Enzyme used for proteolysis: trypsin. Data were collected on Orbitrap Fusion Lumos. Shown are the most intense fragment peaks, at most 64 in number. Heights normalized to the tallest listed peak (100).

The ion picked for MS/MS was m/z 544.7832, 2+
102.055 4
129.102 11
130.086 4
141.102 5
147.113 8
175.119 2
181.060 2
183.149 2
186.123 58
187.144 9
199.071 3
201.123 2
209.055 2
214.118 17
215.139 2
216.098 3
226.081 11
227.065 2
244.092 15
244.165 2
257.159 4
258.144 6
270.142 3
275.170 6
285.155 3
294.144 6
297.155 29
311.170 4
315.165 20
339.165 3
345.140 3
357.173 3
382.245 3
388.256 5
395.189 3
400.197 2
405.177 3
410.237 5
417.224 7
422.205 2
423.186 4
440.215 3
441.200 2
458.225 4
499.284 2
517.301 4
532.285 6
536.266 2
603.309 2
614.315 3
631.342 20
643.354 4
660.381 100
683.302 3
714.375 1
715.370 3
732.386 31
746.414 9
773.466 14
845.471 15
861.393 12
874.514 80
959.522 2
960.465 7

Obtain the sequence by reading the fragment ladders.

The neutral mass is 1087.552 Da for the 2+ precursor at m/z 544.7832.

Take water plus a proton (19.018) as the start and read the y series from the C-terminus:
y1 147.113: +128.095 = K
y2 275.170: +128.057 = Q
y3 388.256: +113.086 = L/I
y4 517.301: +129.045 = E
y5 631.342: +114.041 = N
y6 732.386: +101.044 = T
y7 845.471: +113.085 = L/I
y8 959.522: +114.051 = N
Last y ion to MH+: 129.04 = E

The b series is read from the N-terminus and starts from a proton (1.007):
b2 244.092: +243.085 = possibly D + Q, or E + N, or G + W
b3 357.173: +113.081 = L/I
b4 458.225: +101.052 = T

The matched sequence, ENLTNELQK, has a theoretical mass of 1087.551 Da. The mass differences alone cannot distinguish L from I.

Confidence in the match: 0.99
Peaks accounted for: 147.113 (y1); 275.170 (y2); 388.256 (y3); 517.301 (y4); 631.342 (y5); 732.386 (y6); 845.471 (y7); 959.522 (y8); 244.092 (b2); 357.173 (b3); 458.225 (b4); 129.102 (y1-18); 130.086 (y1-17); 257.159 (y2-18); 258.144 (y2-17); 499.284 (y4-18); 614.315 (y5-17); 714.375 (y6-18); 715.370 (y6-17); 226.081 (b2-18); 227.065 (b2-17); 339.165 (b3-18); 440.215 (b4-18); 441.200 (b4-17); 683.302 (b6-18); 102.055 (a1); 216.098 (a2); 536.266 (prec-17^2+); 345.140 (int TNE)